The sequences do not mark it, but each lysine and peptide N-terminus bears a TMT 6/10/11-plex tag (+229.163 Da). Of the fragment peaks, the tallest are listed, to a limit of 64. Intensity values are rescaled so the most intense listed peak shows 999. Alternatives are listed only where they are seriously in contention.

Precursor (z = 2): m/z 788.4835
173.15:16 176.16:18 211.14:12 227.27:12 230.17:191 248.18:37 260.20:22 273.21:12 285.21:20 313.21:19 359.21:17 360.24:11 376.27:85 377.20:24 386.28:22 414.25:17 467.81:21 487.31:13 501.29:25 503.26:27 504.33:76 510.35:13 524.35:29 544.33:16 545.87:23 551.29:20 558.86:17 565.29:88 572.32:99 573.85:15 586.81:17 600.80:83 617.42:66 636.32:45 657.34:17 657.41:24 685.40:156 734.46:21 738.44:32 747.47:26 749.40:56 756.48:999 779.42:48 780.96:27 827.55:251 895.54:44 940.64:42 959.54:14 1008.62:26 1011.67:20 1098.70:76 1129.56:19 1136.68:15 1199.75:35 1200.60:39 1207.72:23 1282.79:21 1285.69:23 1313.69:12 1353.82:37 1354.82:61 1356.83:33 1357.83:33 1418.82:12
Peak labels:
y(1)+ +K	376.27
y(2)+ +Q	504.33
y(3)+ +I	617.42
y(5)+ +PI	827.55
y(6)+ +L	940.64
y(7)+ +A	1011.67
y(8)+ +S	1098.70
y(9)+ +T	1199.75
b(1)+ +M[+15.9949]	377.20
b(3)+ +TS	565.29
b(4)+ +A	636.32
b(5)+ +L	749.40
b(7)+ +PI	959.54
y(2)-NH3+	487.31
b(2)-CH4SO+	414.25
b(3)-CH4SO+	501.29
b(4)-CH4SO+	572.32
b(5)-CH4SO+	685.40
b(7)-CH4SO+	895.54
b(8)-CH4SO+	1008.62
b(9)-CH4SO+	1136.68
precursor-CH4SO++	756.48
cleaved tag	230.17
Proposed peptides: {"M[+15.9949]TSALPIIQK": 0.99}
Modifications: oxidation on M1; Chemical formula: C65[13C]8H128N14[15N]2O19S; Monoisotopic mass: 1574.9471 Da; Protein match: Perilipin-2 (PLIN2, Q99541); Location: 62-71; Organism: Homo sapiens; Precursor neutral mass: 1574.952 Da; Peptide ends: one end was not made by the enzyme

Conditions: The specimen is from Homo sapiens. The study asks how MEK inhibition changes the repertoire of MHC-I-presented peptides in NRAS or BRAF mutant melanoma cell lines. Quantitative immunopeptidomics, with ubiquitination and protein expression profiling, compared MEK inhibitor-treated cells with controls to find upregulated tumor antigens that can then be targeted with pMHC-specific T cell engagers and antibody drug conjugates. Proteins were proteolysed with trypsin. Data were collected with HCD fragmentation on Orbitrap Exploris 480.